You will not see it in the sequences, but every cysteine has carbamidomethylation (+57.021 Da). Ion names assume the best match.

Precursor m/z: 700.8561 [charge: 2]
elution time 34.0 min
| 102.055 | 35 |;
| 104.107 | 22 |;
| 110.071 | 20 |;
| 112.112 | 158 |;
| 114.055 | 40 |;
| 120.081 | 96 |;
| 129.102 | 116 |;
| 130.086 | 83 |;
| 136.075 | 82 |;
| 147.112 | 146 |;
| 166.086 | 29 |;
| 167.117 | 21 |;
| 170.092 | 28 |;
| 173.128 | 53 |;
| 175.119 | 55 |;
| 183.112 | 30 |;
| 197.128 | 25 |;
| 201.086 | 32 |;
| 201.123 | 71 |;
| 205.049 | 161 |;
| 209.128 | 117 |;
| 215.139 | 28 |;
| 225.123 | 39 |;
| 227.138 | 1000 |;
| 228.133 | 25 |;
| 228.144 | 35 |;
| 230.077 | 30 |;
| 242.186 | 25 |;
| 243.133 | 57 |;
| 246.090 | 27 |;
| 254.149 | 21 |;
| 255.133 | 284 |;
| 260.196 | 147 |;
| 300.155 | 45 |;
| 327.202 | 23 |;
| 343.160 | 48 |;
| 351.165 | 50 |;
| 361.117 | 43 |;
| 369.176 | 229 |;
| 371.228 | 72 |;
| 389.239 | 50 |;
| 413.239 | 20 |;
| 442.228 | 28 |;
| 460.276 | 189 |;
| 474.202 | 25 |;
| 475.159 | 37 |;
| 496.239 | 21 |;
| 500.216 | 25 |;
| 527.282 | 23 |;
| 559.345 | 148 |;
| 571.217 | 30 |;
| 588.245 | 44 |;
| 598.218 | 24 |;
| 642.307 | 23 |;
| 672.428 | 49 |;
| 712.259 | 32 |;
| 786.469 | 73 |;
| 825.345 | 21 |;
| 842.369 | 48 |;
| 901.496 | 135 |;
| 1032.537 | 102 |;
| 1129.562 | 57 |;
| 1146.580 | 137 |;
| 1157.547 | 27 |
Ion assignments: 147.112 (y1 +K); 260.196 (y2 +L); 389.239 (y3 +E); 559.345 (y5 +LG); 901.496 (y8 +ENV); 1032.537 (y9 +M); 1146.580 (y10 +N); 255.133 (b2 +[Delta:H(2)C(2)]-VE); 369.176 (b3 +N); 500.216 (b4 +M); 842.369 (b7 +ENV); 129.102 (y1-H2O); 130.086 (y1-NH3); 242.186 (y2-H2O); 371.228 (y3-H2O); 1129.562 (y10-NH3); 351.165 (b3-H2O); 825.345 (b7-NH3); 227.138 (a2); 215.139 (int(EL-CO)); 225.123 (int(EL-H2O)); 243.133 (int(EL)); 246.090 (int(NM)); 300.155 (int(LGE)); 327.202 (int(NVL)); 343.160 (int(ENV)); 413.239 (int(LGEL)); 474.202 (int(MENV)); 102.055 (immonium E); 228.144 (a2 M+1)
Best match: [Delta:H(2)C(2)]-VENMENVLGELK
ID confidence: weak
Other possibilities: [Delta:H(2)C(2)]-VEMNENVLGELK [very weak]
The order of two neighbouring residues is in doubt.
Precursor neutral mass: 1399.698 Da

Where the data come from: Taxonomy: Mus musculus. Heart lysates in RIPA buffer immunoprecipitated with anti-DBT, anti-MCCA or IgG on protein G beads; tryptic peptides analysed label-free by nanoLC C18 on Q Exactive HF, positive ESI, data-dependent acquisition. Digestion enzyme: trypsin. The fragmentation method was HCD.